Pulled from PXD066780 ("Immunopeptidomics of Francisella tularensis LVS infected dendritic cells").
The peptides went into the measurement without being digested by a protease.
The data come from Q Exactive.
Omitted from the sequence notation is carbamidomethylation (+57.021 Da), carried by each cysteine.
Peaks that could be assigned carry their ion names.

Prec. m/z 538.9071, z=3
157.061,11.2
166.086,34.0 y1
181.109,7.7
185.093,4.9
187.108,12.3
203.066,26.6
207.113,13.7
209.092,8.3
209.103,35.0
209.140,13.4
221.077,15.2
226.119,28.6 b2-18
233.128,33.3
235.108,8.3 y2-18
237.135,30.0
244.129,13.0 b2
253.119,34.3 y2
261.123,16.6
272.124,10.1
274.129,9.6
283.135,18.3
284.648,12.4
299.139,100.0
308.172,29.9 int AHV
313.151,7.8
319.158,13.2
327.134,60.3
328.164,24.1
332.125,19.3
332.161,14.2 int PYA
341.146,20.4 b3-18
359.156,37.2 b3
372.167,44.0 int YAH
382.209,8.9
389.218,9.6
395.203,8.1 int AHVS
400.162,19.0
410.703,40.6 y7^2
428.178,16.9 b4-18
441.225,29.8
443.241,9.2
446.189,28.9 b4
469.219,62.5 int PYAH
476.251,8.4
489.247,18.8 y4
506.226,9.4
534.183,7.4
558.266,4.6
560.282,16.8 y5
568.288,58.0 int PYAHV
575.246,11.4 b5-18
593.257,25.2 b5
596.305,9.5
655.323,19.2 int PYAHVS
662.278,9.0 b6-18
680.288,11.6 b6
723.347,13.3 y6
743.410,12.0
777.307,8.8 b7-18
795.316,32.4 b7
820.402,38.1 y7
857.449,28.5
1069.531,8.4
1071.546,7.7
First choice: DKDSFSDPYAHVSF, probability 0.99
PTMs: none; Monoisotopic mass: 1613.6998 Da; Error: -0.2 ppm; Intensity explained: 50%; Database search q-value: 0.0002; Neutral mass: 1613.699 Da